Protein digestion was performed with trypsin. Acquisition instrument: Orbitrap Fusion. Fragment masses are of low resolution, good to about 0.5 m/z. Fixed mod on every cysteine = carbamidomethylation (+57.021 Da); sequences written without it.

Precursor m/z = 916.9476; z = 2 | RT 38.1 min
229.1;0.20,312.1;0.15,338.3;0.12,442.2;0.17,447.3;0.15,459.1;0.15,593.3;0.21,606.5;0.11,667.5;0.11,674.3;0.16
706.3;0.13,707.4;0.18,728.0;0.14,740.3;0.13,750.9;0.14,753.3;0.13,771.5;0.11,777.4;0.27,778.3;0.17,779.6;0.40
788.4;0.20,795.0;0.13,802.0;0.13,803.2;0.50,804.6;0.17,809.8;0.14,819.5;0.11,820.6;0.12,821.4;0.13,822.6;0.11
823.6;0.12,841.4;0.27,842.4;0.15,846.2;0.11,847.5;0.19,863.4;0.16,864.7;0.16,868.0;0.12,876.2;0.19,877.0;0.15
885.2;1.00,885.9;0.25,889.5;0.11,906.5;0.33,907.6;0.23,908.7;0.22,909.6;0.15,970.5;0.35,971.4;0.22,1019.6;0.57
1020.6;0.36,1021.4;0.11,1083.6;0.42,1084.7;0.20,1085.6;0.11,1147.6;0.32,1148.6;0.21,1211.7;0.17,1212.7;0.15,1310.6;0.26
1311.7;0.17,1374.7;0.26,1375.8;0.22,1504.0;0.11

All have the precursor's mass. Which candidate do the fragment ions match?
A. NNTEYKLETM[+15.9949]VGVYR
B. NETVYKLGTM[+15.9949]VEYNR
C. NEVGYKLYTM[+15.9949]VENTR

It is A, NNTEYKLETM[+15.9949]VGVYR. The b and y ion matches total 14 for A, 1 for B and 3 for C.

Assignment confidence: 0.99
Marked peaks: 338.3 -> y2 | 593.3 -> y5 | 740.3 -> y6 | 841.4 -> y7 | 970.5 -> y8 | 1083.6 -> y9 | 1211.7 -> y10 | 606.5 -> y10^2+ | 1374.7 -> y11 | 803.2 -> y13^2+ | 229.1 -> b2 | 459.1 -> b4 | 863.4 -> b7 | 312.1 -> b3-18 | 442.2 -> b4-17 | 842.4 -> y7 M+1 | 971.4 -> y8 M+1 | 1084.7 -> y9 M+1 | 1212.7 -> y10 M+1 | 1375.8 -> y11 M+1